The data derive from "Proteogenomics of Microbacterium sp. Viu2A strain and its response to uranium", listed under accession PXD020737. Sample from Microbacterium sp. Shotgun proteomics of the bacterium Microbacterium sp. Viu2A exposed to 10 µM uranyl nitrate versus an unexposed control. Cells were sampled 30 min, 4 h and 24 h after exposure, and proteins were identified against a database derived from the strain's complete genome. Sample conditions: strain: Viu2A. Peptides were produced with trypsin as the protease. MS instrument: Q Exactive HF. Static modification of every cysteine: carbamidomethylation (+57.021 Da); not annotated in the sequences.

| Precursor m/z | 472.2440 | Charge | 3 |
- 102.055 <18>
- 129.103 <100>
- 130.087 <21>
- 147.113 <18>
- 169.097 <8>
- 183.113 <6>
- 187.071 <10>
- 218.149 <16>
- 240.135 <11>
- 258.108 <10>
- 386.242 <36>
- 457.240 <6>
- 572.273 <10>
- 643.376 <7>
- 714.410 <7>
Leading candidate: KADAADEAEKPAAK (almost certain, 99%)
Calculated monoisotopic mass: 1413.7100 Da
Error: +0.1 ppm
Intensity explained: 100%
Bond coverage: 7 of 13
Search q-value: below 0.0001
Protein match: Trigger factor (tig, A0A4Y4B2X6)
Position in protein: 459-472
Precursor neutral mass: 1413.710 Da
Peak assignments: E immonium = 102.055 | y1-H2O = 129.103 | y1-NH3 = 130.087 | y1 = 147.113 | internal-PA = 169.097 | b2-NH3 = 183.113 | internal-AD = 187.071 | y2 = 218.149 | internal-PAA = 240.135 | internal-ADA = 258.108 | y4 = 386.242 | b5 = 457.240 | b6 = 572.273 | y6 = 643.376 | y7 = 714.410